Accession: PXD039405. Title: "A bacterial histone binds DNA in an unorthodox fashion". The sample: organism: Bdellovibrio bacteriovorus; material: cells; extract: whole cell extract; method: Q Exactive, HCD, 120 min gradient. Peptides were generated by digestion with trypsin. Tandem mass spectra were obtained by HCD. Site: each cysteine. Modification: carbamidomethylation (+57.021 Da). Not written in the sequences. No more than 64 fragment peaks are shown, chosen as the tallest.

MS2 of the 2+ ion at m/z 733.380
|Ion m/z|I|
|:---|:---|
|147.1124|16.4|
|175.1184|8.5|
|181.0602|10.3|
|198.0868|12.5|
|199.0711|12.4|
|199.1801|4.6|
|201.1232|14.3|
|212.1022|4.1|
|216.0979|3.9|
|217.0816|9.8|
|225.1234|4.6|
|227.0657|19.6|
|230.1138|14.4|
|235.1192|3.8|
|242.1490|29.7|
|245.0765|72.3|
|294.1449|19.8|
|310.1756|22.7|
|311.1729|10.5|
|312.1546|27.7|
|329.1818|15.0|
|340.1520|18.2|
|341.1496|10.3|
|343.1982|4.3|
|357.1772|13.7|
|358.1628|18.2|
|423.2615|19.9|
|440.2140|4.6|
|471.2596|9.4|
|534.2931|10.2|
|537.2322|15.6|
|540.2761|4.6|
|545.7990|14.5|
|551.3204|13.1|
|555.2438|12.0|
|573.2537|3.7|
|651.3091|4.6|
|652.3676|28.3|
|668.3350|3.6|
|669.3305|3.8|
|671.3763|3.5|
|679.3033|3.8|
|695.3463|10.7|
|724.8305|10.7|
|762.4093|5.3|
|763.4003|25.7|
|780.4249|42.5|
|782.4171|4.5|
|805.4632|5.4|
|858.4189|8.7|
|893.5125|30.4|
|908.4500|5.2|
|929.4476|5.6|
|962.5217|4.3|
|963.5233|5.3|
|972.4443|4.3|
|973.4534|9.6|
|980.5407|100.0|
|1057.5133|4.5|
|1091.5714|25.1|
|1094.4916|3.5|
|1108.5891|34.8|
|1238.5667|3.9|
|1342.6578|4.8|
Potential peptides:
- EDIQSIQTQLYK: firm
PTMs: none
Theoretical neutral mass: 1464.7460 Da
Bond coverage: 10 of 11
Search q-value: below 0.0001
Species: Bdellovibrio bacteriovorus
Assigned peaks:
  147.1124 y1
  310.1756 y2
  423.2615 y3
  551.3204 y4
  652.3676 y5
  780.4249 y6
  893.5125 y7
  980.5407 y8
  1108.5891 y9
  245.0765 b2
  358.1628 b3
  573.2537 b5
  534.2931 y4-NH3
  762.4093 y6-H2O
  763.4003 y6-NH3
  962.5217 y8-H2O
  963.5233 y8-NH3
  1091.5714 y9-NH3
  545.7990 y9-H2O++
  227.0657 b2-H2O
  340.1520 b3-H2O
  555.2438 b5-H2O
  668.3350 b6-H2O
  217.0816 a2
  198.0868 int QS-H2O
  201.1232 int SI
  212.1022 int QT-H2O
  216.0979 int QS
  230.1138 int QT
  242.1490 int IQ
  311.1729 int IQS-H2O
  329.1818 int IQS
  343.1982 int IQT
  357.1772 int DIQ
  471.2596 int IQTQ